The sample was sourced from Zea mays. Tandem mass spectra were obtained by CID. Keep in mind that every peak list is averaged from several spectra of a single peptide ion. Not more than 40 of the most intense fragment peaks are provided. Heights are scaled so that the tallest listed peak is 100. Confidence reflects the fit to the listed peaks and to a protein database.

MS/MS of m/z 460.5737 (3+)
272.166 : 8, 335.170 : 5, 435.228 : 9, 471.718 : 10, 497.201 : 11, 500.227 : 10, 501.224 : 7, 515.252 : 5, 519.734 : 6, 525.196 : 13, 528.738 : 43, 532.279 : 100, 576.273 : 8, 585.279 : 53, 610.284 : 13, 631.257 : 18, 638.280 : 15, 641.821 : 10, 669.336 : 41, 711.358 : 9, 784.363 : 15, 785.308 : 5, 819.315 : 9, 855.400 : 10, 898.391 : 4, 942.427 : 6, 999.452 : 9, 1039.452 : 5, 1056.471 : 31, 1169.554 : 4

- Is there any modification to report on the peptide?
  No modifications to list.

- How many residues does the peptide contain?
  It contains 13 residues.

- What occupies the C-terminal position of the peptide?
  Arginine (R).

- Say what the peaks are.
  y2 = 272.166 | y5^2 = 335.170 | y3 = 435.228 | y8^2 = 471.718 | y9^2 = 500.227 | y4-NH3 = 515.252 | y10-H2O^2 = 519.734 | y10^2 = 528.738 | y4 = 532.279 | y11-H2O^2 = 576.273 | y11^2 = 585.279 | y12^2 = 641.821 | y5 = 669.336 | b8 = 711.358 | y6 = 784.363 | y7 = 855.400 | y8 = 942.427 | y9 = 999.452 | y10-NH3 = 1039.452 | y10 = 1056.471 | y11 = 1169.554

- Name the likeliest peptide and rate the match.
  #1 PILGGSADHPYPR | 99%

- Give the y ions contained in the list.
  y2, y3, y4, y5, y6, y7, y8, y9, y10, y11 and y12.

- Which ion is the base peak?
  m/z 532.279 represents y4, namely the last 4 residues (PYPR), charge 1+.

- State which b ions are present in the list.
  b8.